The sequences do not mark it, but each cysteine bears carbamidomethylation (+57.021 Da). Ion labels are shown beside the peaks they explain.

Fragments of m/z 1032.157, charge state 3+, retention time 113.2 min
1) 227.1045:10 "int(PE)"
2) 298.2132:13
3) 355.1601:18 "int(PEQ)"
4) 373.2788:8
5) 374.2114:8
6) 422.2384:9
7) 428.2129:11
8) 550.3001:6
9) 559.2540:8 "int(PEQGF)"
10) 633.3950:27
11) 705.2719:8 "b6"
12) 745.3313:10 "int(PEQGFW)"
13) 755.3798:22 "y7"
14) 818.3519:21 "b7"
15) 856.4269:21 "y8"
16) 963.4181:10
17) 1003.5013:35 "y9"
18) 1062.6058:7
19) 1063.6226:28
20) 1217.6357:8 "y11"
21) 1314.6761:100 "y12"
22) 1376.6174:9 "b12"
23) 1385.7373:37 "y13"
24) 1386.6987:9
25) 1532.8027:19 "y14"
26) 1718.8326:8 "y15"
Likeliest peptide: WTADCAIPEQGFWFAPTIFTGVEASHR (confidence 0.90)
Chemical formula: C143H200N36O40S
Calculated mass: 3093.4443 Da
Intensity explained: 71%
Backbone bonds with an ion: 10 of 26

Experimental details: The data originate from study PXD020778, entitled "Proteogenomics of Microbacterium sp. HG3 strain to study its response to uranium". The sample derives from Microbacterium sp. Experimental condition: strain: HG3. Proteins were cut into peptides with trypsin. The data come from Q Exactive HF.